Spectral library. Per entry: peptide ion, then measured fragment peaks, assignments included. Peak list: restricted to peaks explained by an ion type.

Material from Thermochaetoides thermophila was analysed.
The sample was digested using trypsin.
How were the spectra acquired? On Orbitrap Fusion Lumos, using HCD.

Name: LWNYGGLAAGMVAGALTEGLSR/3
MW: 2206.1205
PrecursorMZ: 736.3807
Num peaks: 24
200.102 10 int AAG
262.151 10 y2+
272.175 6 a2+
299.170 7 int GGLA
300.170 14 b2+
375.234 6 y3+
414.213 6 b3+
432.256 30 y4+
561.299 31 y5+
577.275 5 b4+
662.346 63 y6+
775.431 41 y7+
787.381 7 b7-NH3+
804.406 10 b7+
846.468 14 y8+
875.440 11 b8+
903.489 100 y9+
974.526 84 y10+
986.470 12 b10-NH3+
1003.499 36 b10+
1117.515 10 b11-NH3+
1134.537 21 b11+
1233.603 6 b12+
1261.660 8 y13+
Confidence: near certain, 99%

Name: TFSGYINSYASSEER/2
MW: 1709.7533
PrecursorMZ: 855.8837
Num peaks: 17
221.128 59 a2+
249.123 20 b2+
286.151 8 y2-H2O+
304.161 10 y2+
308.124 8 int SGY
375.166 10 b4-H2O+
538.228 6 b5-H2O+
607.268 16 y5+
678.305 20 y6+
841.367 26 y7+
928.399 29 y8+
1025.415 11 y9-NH3+
1042.442 100 y9+
1155.527 67 y10+
1318.592 15 y11+
1375.610 28 y12+
1462.644 49 y13+
Confidence: near certain, 99%

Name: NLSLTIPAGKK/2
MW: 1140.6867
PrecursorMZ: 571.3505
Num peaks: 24
183.113 11 int LS-H2O
186.124 4 int GK
200.139 79 a2+
201.123 5 int LS
211.107 4 b2-NH3+
228.134 37 b2+
282.181 7 int IPA
284.160 3 int SLT-H2O
297.156 20 b3-H2O+
302.171 3 int SLT
315.166 9 b3+
332.229 4 y3+
354.214 16 int PAGK
410.240 4 b4-H2O+
448.781 3 y9-H2O++
457.787 4 y9++
500.319 66 y5+
511.287 4 b5-H2O+
562.344 3 prec-H2O++
613.402 13 y6+
714.450 38 y7+
827.533 29 y8+
896.555 5 y9-H2O+
914.565 100 y9+
Confidence: near certain, 99%

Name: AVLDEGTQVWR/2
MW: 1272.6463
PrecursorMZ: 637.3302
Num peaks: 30
185.165 3 int VL-CO
201.123 7 int LD-CO
213.160 1 int VL
229.118 14 int LD
245.077 4 int DE
284.197 5 b3+
302.099 1 int DEG
328.187 2 int VLD
344.172 3 y2-NH3+
358.161 4 int LDE
361.199 17 y2+
399.225 4 b4+
415.183 2 int LDEG
460.267 9 y3+
543.272 3 y9-H2O++
552.278 3 y9++
588.326 12 y4+
689.373 12 y5+
728.385 3 y6-H2O+
729.368 1 y6-NH3+
746.395 57 y6+
857.427 9 y7-H2O+
858.417 1 y7-NH3+
875.437 56 y7+
972.454 8 y8-H2O+
973.441 3 y8-NH3+
990.464 100 y8+
1085.537 5 y9-H2O+
1086.524 2 y9-NH3+
1103.547 77 y9+
Confidence: near certain, 99%